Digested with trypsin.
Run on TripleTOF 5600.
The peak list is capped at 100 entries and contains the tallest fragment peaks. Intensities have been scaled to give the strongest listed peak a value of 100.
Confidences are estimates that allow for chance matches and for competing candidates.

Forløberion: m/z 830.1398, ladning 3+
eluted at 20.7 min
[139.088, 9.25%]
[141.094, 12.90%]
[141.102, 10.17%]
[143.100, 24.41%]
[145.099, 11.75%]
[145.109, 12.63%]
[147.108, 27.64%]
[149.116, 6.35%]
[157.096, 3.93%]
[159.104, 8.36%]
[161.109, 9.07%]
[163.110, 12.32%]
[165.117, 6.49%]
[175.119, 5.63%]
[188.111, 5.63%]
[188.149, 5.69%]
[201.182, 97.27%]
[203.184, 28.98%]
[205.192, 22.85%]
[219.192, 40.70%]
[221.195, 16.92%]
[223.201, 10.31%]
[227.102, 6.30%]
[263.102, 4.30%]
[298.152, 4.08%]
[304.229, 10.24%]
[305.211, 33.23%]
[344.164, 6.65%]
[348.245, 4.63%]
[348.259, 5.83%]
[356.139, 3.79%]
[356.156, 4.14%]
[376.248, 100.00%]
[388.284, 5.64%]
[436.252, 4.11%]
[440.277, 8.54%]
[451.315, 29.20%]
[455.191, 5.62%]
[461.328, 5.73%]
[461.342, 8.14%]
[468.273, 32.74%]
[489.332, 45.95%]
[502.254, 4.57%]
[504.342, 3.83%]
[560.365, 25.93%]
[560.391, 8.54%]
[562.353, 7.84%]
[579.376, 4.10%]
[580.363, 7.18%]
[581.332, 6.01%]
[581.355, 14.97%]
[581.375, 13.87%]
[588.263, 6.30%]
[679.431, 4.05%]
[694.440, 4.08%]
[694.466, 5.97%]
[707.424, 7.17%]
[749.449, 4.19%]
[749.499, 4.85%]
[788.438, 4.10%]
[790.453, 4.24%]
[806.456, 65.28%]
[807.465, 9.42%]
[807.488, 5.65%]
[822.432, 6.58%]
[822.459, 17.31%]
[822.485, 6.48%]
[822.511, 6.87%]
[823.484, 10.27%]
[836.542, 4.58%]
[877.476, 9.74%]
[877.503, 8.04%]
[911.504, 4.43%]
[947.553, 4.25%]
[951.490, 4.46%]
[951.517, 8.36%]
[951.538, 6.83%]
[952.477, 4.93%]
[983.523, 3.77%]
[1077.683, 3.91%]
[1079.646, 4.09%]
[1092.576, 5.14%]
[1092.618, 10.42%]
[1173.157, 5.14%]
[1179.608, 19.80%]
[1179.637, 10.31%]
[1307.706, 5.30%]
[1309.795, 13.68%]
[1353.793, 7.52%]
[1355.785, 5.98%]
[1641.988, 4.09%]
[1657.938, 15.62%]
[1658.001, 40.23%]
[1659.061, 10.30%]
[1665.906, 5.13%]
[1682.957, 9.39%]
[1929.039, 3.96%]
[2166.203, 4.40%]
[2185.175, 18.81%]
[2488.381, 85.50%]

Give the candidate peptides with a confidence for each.
1. [+304.2054]-AIAFDEIDK[+304.2054]APEEK[+304.2054] | high, 99%

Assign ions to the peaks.
451.315 -> y1, 580.363 -> y2, 806.456 -> y4, 877.503 -> y5, 1309.795 -> y6, 1929.039 -> y11, 376.248 -> b1, 489.332 -> b2, 560.365 -> b3, 822.459 -> b5, 951.517 -> b6, 1179.608 -> b8, 1682.957 -> b10, 562.353 -> y2-18, 788.438 -> y4-18, 1665.906 -> b10-17, 348.259 -> a1, 461.342 -> a2, 305.211 -> cleaved tag, 807.465 -> y4 M+1

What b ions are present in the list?
b1, b2, b3, b5, b6, b8 and b10.